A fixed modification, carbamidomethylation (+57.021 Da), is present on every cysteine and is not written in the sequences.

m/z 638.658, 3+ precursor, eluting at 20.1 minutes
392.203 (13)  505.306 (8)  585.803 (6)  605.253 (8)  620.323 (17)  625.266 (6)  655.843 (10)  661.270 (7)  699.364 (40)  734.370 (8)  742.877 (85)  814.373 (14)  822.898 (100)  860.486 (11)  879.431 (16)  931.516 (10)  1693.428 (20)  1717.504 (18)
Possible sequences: {"GVICSSAGNHAQGVALSASK": 0.90}
Modified residues: only the fixed ones
Elemental formula: C78H132N26O28S
Calculated monoisotopic mass: 1912.9425 Da
Intensity explained: 81%
Cleavages seen: 9 of 19
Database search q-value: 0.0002
Neutral mass: 1912.952 Da
Order not fixed by the main ion series: G1-V2, G8-H10, Q12-A15, L16-K20
Explained peaks:
505.306: y5
620.323: y13²⁺
655.843: y14²⁺
699.364: y15²⁺
734.370: y16-NH3²⁺
742.877: y16²⁺
814.373: y17-NH3²⁺
822.898: y17²⁺
860.486: y9
879.431: y18²⁺
931.516: y10

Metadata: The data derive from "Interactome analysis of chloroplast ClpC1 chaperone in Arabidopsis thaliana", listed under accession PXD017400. The specimen is from Arabidopsis thaliana. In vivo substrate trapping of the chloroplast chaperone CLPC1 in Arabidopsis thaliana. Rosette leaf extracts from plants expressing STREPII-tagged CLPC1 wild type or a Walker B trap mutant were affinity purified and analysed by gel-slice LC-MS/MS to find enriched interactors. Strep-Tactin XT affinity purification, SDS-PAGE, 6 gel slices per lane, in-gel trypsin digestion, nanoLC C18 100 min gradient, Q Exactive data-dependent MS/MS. Sample details: material: rosette leaf, StrepTactin affinity eluate. Protease used: trypsin. Instrument | Q Exactive.